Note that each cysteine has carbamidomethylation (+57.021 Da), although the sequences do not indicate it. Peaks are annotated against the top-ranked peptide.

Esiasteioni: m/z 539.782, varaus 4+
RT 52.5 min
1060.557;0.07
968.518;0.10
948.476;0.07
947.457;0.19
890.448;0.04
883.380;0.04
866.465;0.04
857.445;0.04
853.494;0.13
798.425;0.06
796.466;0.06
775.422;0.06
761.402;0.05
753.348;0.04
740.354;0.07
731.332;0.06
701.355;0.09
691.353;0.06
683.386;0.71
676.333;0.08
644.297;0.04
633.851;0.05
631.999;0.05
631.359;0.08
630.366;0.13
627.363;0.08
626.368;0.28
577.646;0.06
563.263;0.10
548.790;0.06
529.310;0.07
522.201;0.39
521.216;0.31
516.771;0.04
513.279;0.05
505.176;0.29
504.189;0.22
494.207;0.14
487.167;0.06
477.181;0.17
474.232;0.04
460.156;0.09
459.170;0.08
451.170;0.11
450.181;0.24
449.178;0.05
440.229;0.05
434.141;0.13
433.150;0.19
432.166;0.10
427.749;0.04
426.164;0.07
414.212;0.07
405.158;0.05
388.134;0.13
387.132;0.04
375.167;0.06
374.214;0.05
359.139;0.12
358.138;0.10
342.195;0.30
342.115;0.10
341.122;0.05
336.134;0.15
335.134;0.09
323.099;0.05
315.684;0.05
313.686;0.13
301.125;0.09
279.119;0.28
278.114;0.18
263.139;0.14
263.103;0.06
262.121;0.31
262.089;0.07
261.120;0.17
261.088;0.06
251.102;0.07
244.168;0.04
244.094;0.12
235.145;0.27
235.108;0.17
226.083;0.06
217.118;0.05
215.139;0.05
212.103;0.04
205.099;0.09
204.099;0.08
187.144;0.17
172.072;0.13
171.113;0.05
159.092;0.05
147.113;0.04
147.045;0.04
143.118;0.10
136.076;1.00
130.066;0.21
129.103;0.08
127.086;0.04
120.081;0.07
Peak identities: 129.103: y1-H2O | 136.076: Y immonium | 147.113: y1 | 235.145: a2 | 244.168: y2 | 263.139: b2 | 313.686: y5++ | 342.195: y6++ | 414.212: int. YHL | 440.229: int. GPER | 474.232: b8++ | 513.279: int. VYHL | 529.310: y4 | 548.790: y10++ | 563.263: b4 | 577.646: y16+++ | 626.368: y5 | 631.999: y17+++ | 633.851: y12++ | 676.333: b5 | 683.386: y6 | 691.353: y13++ | 775.422: b6 | 796.466: y7 | 853.494: y8 | 857.445: y16-NH3++ | 890.448: b7 | 947.457: b8 | 948.476: b17-NH3++ | 968.518: y9 | 1060.557: b9
Candidate: YVYHLVDGLQDGIGPERPK [0.99]
Monoisotopic mass: 2155.1062 Da
Intensity explained: 38%
Residues whose order the peaks leave open: Y1-V2, E16-R17

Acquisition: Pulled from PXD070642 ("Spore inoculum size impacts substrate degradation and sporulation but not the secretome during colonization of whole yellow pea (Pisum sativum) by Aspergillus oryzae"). Species listed for the study: Lathyrus oleraceus and Aspergillus oryzae RIB40. Sample details: material: aqueous extract of colonized pea; time: 7 days; medium: whole yellow pea (solid-state fermentation). The digestion used trypsin. The instrument used was Orbitrap Exploris 480.